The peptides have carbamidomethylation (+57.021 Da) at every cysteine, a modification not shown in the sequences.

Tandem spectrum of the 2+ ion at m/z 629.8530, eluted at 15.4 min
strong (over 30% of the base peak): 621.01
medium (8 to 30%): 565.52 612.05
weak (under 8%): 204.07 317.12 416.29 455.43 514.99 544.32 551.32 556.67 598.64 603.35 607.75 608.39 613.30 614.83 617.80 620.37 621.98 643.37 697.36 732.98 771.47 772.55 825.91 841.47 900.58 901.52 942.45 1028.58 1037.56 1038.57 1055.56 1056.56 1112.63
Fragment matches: {"621.01": "parent-H2O++", "565.52": "y11++", "514.99": "y10++", "1055.56": "b10", "771.47": "y7", "942.45": "b9", "643.37": "y6", "900.58": "y8", "204.07": "y2", "1056.56": "b10 M+1", "772.55": "y7 M+1", "544.32": "y5", "1037.56": "b10-H2O", "901.52": "y8 M+1", "416.29": "y4", "697.36": "b7-H2O"}
Rank 1: ETGAEKVQVIGK - 0.99
Chemical formula: C54H95N15O19; Precursor mass error: -1.1 ppm; Matched intensity: 74%; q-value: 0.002; Species: Vibrio cholerae; Order taken from the database: G3-A4, G11-K12

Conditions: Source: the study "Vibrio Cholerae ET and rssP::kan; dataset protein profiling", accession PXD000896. The sample was taken from Vibrio cholerae. Experimental condition: strain: N16961 (El Tor O1); material: culture supernatant; genotype: rssP::kan (rhombosortase VC1981 insertion mutant); medium: LB broth; fraction: gel segment 10. Protease for the digest: trypsin. Acquisition instrument: LTQ Orbitrap Velos. The fragment scans are low resolution (about ±0.5 m/z).